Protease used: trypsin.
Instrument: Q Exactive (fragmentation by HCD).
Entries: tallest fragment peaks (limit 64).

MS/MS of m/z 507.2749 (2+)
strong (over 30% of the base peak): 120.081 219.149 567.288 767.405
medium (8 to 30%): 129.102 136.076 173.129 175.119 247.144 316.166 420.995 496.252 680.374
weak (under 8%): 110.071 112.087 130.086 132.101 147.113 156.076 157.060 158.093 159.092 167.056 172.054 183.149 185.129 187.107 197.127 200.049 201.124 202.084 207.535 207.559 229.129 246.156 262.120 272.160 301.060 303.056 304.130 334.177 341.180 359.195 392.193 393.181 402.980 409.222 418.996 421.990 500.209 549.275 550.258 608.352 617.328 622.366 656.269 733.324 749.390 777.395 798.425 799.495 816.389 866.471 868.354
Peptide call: FVSIASYAR
Certainty: confident, 99%
Other contenders: -
PTMs: none
Molecular formula: C47H72N12O13
Calculated monoisotopic mass: 1012.5342 Da
Precursor mass error: +1.1 ppm
Matched intensity: 81%
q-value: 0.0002
Observed mass: 1012.535 Da
Order taken from the database: none
What each peak is:
112.087 → immonium R-NH3
120.081 → immonium F
136.076 → immonium Y
158.093 → y1-NH3
173.129 → int SI-CO
175.119 → y1
185.129 → int IA
187.107 → int VS
201.124 → int SI
219.149 → a2
246.156 → y2
247.144 → b2
272.160 → int SIA
316.166 → b3-H2O
334.177 → b3
359.195 → int SIAS
392.193 → y3-NH3
409.222 → y3
496.252 → y4
549.275 → y5-H2O
550.258 → y5-NH3
567.288 → y5
680.374 → y6
749.390 → y7-H2O
767.405 → y7
866.471 → y8